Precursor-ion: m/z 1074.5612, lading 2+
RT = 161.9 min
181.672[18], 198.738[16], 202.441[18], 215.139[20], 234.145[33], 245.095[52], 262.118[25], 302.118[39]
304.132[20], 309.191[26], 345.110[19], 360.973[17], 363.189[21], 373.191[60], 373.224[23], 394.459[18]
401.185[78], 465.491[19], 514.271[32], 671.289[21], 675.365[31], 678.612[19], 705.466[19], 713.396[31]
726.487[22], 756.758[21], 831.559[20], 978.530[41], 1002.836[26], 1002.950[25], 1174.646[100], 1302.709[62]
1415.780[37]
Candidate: GGFAPM[+15.9949]GVIGAPVGFVNVVESK [probable]
PTMs: oxidation on M6 | Theoretical neutral mass: 2147.1085 Da | Precursor mass error: -0.3 ppm | Intensity explained: 50% | Bonds covered: 8 of 21 | Protein's organism: Chlorobaculum tepidum | Precursor neutral mass: 2147.108 Da | Residues whose order the peaks leave open: G1-F3, A4-V8, G10-A11, P12-V13, G14-V16, N17-V19, S21-K22
Fragment ions: y11+ = 1174.646 | internal-PM[+15.9949]GV = 401.185 | y13+ = 1302.709 | y9+ = 978.530 | internal-PM[+15.9949]G = 302.118 | y14+ = 1415.780 | y2+ = 234.145 | internal-PM[+15.9949]GVI = 514.271 | y6+ = 675.365 | b3+ = 262.118 | y3+ = 363.189 | internal-M[+15.9949]GV = 304.132

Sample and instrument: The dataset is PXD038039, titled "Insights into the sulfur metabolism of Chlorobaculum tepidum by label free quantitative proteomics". Sample source (organism): Chlorobaculum tepidum TLS. Sample details: material: whole cell lysate; time: 40 hours post incubation. Cleavage enzyme: trypsin. Fragment ions were generated by HCD.